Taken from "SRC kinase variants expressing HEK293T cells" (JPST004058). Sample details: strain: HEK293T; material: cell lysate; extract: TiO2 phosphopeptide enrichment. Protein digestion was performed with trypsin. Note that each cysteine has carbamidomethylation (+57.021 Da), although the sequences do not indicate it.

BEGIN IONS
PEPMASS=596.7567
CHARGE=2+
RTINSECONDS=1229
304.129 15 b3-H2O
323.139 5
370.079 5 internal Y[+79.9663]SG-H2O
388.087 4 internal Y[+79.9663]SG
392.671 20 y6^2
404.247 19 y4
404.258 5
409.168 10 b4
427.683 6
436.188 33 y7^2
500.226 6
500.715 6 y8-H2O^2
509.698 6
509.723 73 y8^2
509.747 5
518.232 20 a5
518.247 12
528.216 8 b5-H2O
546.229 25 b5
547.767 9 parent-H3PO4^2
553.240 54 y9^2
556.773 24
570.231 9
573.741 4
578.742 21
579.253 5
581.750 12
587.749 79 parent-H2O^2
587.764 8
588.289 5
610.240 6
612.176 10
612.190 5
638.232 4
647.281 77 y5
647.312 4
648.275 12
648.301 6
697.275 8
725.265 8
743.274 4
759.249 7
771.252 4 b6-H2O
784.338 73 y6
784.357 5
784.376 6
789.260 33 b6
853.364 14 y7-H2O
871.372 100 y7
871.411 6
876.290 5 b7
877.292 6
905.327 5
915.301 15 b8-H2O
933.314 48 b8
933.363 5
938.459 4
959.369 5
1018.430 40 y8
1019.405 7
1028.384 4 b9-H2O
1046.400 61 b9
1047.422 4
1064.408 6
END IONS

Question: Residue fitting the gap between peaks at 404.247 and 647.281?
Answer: That is a gap of 243.034, so it matches tyrosine (Y) with phosphorylation (residue mass 243.030).

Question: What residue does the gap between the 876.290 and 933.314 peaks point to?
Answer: Between the peaks lies a gap of 57.024, matching glycine (G), for which the residue mass is 57.021.

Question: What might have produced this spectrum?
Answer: SSFSHY[+79.9663]SGLK
Confidence: very high, 99%
Competing matches: nothing close

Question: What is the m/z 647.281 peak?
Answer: The ion y5 gives the peak at m/z 647.281; it corresponds to the last 5 residues (YSGLK), charge 1+.

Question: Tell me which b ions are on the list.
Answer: b4, b5, b6, b7, b8 and b9.

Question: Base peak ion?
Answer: The peak at m/z 871.372 is assigned to y7, which represents the last 7 residues (SHYSGLK), charge 1+.

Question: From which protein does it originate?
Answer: SERPINE1 mRNA-binding protein 1 (SERBP1, Q8NC51), residues 202 to 211.